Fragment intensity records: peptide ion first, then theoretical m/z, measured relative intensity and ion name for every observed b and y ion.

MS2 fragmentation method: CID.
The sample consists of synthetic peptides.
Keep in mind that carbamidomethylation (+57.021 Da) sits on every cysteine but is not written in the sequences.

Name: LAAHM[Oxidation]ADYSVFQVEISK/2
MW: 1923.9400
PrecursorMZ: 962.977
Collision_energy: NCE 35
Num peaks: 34
347.229 7 y3
393.224 7 b4
445.197 4 b8^2
476.271 24 y4
488.713 63 b9^2
540.260 16 b5
575.340 60 y5
611.297 12 b6
657.832 1 y11^2
675.811 3 b12^2
693.351 3 y12^2
703.398 21 y6
725.345 4 b13^2
726.324 34 b7
835.398 58 y14^2
846.409 3 b15^2
850.467 34 y7
870.917 39 y15^2
889.387 27 b8
906.435 12 y16^2
949.535 12 y8
976.419 4 b9
1036.567 30 y9
1075.488 13 b10
1199.631 49 y10
1222.556 15 b11
1314.658 24 y11
1350.615 100 b12
1385.695 42 y12
1449.683 18 b13
1532.730 18 y13
1578.726 10 b14
1691.810 6 b15
1778.842 10 b16

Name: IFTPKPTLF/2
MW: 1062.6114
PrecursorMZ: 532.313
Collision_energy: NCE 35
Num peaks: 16
166.086 15 y1
261.160 42 b2
279.170 5 y2
362.207 50 b3
393.231 28 b7^2
402.237 11 y7^2
449.773 12 b8^2
475.771 2 y8^2
477.271 4 y4
587.355 2 b5
605.366 2 y5
702.419 67 y6
785.456 6 b7
803.466 100 y7
898.540 36 b8
950.535 3 y8

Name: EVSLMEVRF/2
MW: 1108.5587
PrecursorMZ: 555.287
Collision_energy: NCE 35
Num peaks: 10
166.086 3 y1
322.187 47 y2
421.256 16 y3
441.231 5 y7^2
472.747 100 b8^2
490.765 2 y8^2
550.298 5 y4
689.317 7 b6
788.386 29 b7
944.487 12 b8

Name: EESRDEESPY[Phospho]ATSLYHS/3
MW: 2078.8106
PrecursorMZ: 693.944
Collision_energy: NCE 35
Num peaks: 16
406.172 2 y3
519.256 2 y4
559.731 100 y9^2
603.247 20 y10^2
606.288 5 y5
651.730 3 b10^2
667.769 2 y11^2
687.248 1 b11^2
707.336 4 y6
737.772 1 b12^2
778.373 4 y7
875.338 4 b7
911.370 4 y15^2
962.370 19 b8
1021.403 2 y8
1118.455 5 y9

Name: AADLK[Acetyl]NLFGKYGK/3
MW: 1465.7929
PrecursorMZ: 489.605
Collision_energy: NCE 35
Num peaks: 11
143.081 2 b2
258.108 3 b3
276.661 1 y5^2
350.195 1 y6^2
458.250 12 b8^2
463.758 3 y8^2
548.811 12 y9^2
552.314 4 y5
605.353 10 y10^2
662.867 100 y11^2
698.385 9 y12^2

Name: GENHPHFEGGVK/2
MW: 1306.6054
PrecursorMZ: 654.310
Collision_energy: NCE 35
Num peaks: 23
303.203 1 y3
360.224 11 y4
410.180 25 b7^2
435.727 2 y8^2
438.173 22 b4
474.702 1 b8^2
489.267 5 y5
504.257 5 y9^2
531.723 11 b10^2
535.226 2 b5
561.278 29 y10^2
581.257 12 b11^2
625.799 2 y11^2
636.335 30 y6
672.285 4 b6
773.394 9 y7
819.353 5 b7
870.447 100 y8
948.396 13 b8
1005.417 2 b9
1007.506 3 y9
1062.439 3 b10
1161.507 11 b11

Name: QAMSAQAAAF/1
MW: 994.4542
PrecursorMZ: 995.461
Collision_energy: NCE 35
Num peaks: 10
489.213 5 b5
507.256 6 y5
578.293 3 y6
617.271 8 b6
665.325 3 y7
688.308 14 b7
759.345 42 b8
796.366 10 y8
830.383 100 b9
867.403 1 y9

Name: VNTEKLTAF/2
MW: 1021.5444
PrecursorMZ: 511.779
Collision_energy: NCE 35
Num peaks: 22
166.086 45 y1
214.119 35 b2
237.123 22 y2
286.656 3 b5^2
315.166 9 b3
338.171 5 y3
343.198 5 b6^2
354.700 1 y6^2
393.721 1 b7^2
405.224 37 y7^2
429.240 42 b8^2
444.209 9 b4
451.255 13 y4
462.245 8 y8^2
572.304 5 b5
579.350 24 y5
685.388 15 b6
708.393 21 y6
786.436 33 b7
809.440 100 y7
857.473 69 b8
923.483 8 y8

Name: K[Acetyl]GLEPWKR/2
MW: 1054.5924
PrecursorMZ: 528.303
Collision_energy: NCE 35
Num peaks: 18
175.119 10 y1
228.134 18 b2
284.160 2 b5^2
293.677 3 y4^2
303.214 4 y2
341.218 42 b3
414.740 4 y6^2
441.248 1 b7^2
443.251 11 y7^2
470.261 28 b4
489.293 4 y3
567.314 1 b5
586.346 100 y4
715.389 29 y5
753.393 4 b6
828.473 16 y6
881.488 8 b7
885.494 14 y7

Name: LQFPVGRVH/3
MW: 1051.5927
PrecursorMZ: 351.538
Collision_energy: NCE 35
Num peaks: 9
156.077 1 y1
242.150 17 b2
332.698 14 y6^2
389.218 1 b3
406.232 100 y7^2
468.268 4 y4
470.262 9 y8^2
567.336 2 y5
664.389 2 y6